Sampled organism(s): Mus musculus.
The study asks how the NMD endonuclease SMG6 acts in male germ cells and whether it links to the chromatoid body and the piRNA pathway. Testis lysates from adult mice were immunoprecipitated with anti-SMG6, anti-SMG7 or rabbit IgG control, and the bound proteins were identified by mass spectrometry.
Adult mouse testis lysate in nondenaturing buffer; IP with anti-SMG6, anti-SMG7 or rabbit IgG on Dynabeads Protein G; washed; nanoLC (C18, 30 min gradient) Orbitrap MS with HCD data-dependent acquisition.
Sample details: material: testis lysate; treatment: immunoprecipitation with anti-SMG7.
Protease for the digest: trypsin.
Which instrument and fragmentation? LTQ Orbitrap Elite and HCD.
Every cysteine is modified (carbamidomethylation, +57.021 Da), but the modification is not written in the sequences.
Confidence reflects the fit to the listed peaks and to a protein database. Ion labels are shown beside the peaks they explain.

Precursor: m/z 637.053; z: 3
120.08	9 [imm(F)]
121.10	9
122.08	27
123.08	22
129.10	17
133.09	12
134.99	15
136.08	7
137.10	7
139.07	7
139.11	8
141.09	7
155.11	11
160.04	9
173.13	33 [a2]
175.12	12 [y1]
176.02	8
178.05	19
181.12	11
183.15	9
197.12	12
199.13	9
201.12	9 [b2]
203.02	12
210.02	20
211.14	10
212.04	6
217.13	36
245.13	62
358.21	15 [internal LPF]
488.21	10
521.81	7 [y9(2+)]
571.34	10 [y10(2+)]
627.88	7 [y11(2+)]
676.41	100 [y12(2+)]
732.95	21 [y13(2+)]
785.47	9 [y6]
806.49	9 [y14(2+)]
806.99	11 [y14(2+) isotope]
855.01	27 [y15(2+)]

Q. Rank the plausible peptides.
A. SLPFLPLVGSLPFLPRR
Confidence in the match: firm

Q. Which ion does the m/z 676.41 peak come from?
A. m/z 676.41 is labelled y12(2+), which refers to the last 12 residues (PLVGSLPFLPRR), charge 2+.

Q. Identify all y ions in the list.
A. y1, y6, y9, y10, y11, y12, y13, y14 and y15.

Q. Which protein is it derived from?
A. Steroid 17-alpha-hydroxylase/17,20 lyase (Cyp17a1, P27786), residues 30 to 46.